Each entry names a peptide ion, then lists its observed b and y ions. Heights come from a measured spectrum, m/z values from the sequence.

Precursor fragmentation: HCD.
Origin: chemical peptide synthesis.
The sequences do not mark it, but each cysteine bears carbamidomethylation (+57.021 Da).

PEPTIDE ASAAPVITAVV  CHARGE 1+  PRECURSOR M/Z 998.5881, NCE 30
  217.1547; 7 [y2]
  230.1135; 32 [b3]
  288.1918; 5 [y3]
  301.1506; 76 [b4]
  398.2034; 40 [b5]
  497.2718; 100 [b6]
  610.3559; 57 [b7]
  698.4447; 26 [y7]
  711.4036; 43 [b8]
  782.4407; 44 [b9]
  881.5091; 18 [b10]

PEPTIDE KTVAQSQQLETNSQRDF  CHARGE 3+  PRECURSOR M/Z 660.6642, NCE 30
  166.0863; 18 [y1]
  230.1499; 6 [b2]
  264.6606; 6 [b5++]
  281.1132; 5 [y2]
  308.1767; 4 [b6++]
  329.2183; 15 [b3]
  372.2060; 13 [b7++]
  383.6776; 3 [y6++]
  400.2554; 15 [b4]
  434.2014; 8 [y7++]
  436.2352; 32 [b8++]
  437.2143; 14 [y3]
  492.7773; 12 [b9++]
  528.3140; 29 [b5]
  555.2647; 3 [y9++]
  557.2986; 5 [b10++]
  565.2729; 18 [y4]
  607.8224; 6 [b11++]
  615.3461; 14 [b6]
  619.2940; 3 [y10++]
  652.3049; 64 [y5]
  708.3599; 4 [b13++]
  743.4046; 34 [b7]
  766.3478; 53 [y6]
  867.3955; 100 [y7]
  871.4632; 57 [b8]
  907.9532; 7 [b16++]
  984.5472; 16 [b9]
  996.4381; 66 [y8]
  1109.5222; 21 [y9]
  1113.5898; 9 [b10]
  1237.5808; 5 [y10]

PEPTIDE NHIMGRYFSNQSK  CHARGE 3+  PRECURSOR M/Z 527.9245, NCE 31
  147.1128; 23 [y1]
  234.1448; 21 [y2]
  252.1091; 73 [b2]
  355.1818; 3 [b6++]
  365.1932; 18 [b3]
  476.2463; 2 [y4]
  496.2337; 2 [b4]
  510.2476; 2 [b8++]
  543.7700; 13 [y9++]
  553.7637; 3 [b9++]
  563.2784; 7 [y5]
  609.2902; 70 [y10++]
  610.7851; 16 [b10++]
  665.8323; 100 [y11++]
  674.8144; 3 [b11++]
  710.3468; 2 [y6]
  718.3304; 2 [b12++]
  734.3617; 7 [y12++]
  873.4101; 8 [y7]

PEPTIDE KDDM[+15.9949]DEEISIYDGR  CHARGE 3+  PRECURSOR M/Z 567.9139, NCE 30
  175.1190; 6 [y1]
  232.1404; 49 [y2]
  255.6190; 2 [y4++]
  312.1610; 4 [y5++]
  347.1674; 18 [y3]
  375.6342; 2 [b6++]
  506.1915; 4 [b4]
  510.2307; 100 [y4]
  540.2135; 5 [b9++]
  621.2184; 12 [b5]
  623.3148; 38 [y5]
  710.3468; 97 [y6]
  750.2610; 19 [b6]
  823.4308; 9 [y7]
  879.3036; 72 [b7]
  992.3877; 11 [b8]
  1079.4198; 9 [b9]
  1192.5038; 2 [b10]

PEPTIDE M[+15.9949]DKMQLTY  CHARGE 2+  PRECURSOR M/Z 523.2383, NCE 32
  182.0812; 100 [y1]
  263.0696; 5 [b2]
  283.1288; 55 [y2]
  325.6355; 6 [b5++]
  382.1775; 5 [b6++]
  391.1646; 7 [b3]
  396.2129; 1 [y3]
  432.7013; 12 [b7++]
  522.2051; 11 [b4]
  650.2637; 42 [b5]
  655.3120; 4 [y5]
  763.3477; 34 [b6]
  783.4069; 3 [y6]
  864.3954; 10 [b7]
  898.4339; 3 [y7]

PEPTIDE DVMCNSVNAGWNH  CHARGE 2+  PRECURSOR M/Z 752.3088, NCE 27
  156.0768; 100 [y1]
  215.1026; 40 [b2]
  270.1197; 16 [y2]
  346.1431; 19 [b3]
  456.1990; 10 [y3]
  513.2205; 41 [y4]
  579.7409; 18 [y10++]
  584.2576; 23 [y5]
  645.2612; 27 [y11++]
  698.3005; 75 [y6]
  707.2487; 10 [b6]
  797.3689; 23 [y7]
  884.4009; 32 [y8]
  998.4438; 46 [y9]
  1158.4745; 42 [y10]
  1289.5150; 12 [y11]